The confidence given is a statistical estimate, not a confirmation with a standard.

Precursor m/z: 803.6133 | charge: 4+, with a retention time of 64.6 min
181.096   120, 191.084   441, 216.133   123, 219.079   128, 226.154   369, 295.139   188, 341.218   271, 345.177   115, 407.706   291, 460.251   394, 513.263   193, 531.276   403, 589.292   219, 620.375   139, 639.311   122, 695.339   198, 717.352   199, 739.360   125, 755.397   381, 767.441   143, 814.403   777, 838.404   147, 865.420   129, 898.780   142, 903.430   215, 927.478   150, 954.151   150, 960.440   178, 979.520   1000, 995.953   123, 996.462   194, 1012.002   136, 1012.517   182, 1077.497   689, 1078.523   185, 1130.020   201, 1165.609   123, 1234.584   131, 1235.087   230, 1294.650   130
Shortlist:
1. SMSDPKPLS[+79.9663]PTADESSRAPFQYSEGFTAK (55%)
Ions assigned: 191.08: a2 | 219.08: b2 | 739.36: y7 | 838.40: y15^2 | 960.44: y17^2 | 995.95: y18^2 | 996.46: y18^2 isotope | 1234.58: y23-H3PO4^2 | 1235.09: y23-H3PO4^2 isotope

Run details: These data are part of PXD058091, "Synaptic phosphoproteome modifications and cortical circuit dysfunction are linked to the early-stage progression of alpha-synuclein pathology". The material is from Mus musculus. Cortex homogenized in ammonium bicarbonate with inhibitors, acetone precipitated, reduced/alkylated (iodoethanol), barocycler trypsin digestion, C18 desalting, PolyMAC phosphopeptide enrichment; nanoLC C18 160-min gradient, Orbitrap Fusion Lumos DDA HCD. Digestion of the proteins employed trypsin. Which instrument and fragmentation? Orbitrap Fusion Lumos and HCD.